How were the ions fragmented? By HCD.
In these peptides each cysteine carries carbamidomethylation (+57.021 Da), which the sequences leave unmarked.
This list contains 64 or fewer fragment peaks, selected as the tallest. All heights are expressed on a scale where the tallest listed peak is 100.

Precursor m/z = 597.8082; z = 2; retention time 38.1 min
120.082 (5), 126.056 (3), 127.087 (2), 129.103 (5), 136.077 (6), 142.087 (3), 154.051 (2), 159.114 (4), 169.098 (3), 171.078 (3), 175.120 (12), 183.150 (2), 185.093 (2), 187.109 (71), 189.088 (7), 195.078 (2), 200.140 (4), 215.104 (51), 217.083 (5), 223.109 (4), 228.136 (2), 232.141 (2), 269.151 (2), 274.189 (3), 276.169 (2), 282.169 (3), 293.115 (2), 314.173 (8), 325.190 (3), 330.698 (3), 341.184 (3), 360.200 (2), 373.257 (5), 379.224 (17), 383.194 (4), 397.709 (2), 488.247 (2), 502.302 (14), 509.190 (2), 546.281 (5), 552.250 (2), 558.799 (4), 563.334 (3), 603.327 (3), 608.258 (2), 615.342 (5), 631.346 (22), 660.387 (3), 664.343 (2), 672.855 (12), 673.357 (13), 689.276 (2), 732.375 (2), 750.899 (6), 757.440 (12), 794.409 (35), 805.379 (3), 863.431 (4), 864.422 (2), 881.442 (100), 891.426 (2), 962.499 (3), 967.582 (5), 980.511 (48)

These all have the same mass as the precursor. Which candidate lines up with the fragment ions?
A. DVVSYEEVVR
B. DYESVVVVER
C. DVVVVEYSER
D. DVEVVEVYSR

A
The matched b and y ions number 11 for A, 2 for B, 5 for C and 3 for D.

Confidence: 0.99
Identified fragments:
  136.08 immonium Y
  175.12 y1
  187.11 a2
  215.10 b2
  274.19 y2
  293.12 internal YE
  314.17 b3
  373.26 y3
  383.19 b4-H2O
  397.71 y6 2+
  502.30 y4
  509.19 internal SYEE
  631.35 y5
  794.41 y6
  863.43 y7-H2O
  864.42 y7-NH3
  881.44 y7
  962.50 y8-H2O
  980.51 y8